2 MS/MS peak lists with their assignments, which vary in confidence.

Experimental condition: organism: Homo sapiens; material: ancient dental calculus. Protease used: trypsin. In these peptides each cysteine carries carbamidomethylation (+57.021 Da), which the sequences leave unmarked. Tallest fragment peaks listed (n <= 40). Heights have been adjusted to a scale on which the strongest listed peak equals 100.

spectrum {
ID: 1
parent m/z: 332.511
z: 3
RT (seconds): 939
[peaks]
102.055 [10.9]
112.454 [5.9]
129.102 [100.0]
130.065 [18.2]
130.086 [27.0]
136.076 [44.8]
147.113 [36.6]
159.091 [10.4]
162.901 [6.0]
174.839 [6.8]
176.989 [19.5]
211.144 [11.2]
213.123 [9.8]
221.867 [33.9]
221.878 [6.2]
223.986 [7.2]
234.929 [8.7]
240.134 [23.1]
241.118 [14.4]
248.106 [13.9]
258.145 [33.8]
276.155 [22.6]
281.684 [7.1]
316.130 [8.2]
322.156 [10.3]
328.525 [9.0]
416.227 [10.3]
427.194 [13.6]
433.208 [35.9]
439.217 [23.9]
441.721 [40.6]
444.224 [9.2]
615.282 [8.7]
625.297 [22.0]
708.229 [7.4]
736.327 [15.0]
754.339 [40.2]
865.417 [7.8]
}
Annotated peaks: 147.113 = y1 +K, 276.155 = y2 +E, 439.217 = y3 +Y, 625.297 = y4 +W, 754.339 = y5 +E, 441.721 = y6++ +K, 129.102 = y1-H2O, 130.086 = y1-NH3, 258.145 = y2-H2O, 736.327 = y5-H2O, 433.208 = y6-NH3++, 316.130 = EW internal, 444.224 = KEW internal, 102.055 = immonium E, 136.076 = immonium Y, 159.091 = immonium W
Call: IKEWYEK, probability 0.90
Theoretical neutral mass: 994.5124 Da; Measured neutral mass: 994.511 Da

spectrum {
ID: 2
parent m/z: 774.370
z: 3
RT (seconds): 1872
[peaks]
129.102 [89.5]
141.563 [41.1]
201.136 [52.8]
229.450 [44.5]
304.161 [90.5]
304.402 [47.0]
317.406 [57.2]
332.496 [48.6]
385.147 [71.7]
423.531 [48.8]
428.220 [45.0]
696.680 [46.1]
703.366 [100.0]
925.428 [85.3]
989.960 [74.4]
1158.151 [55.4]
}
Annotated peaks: none
Call: none found
Measured neutral mass: 2320.088 Da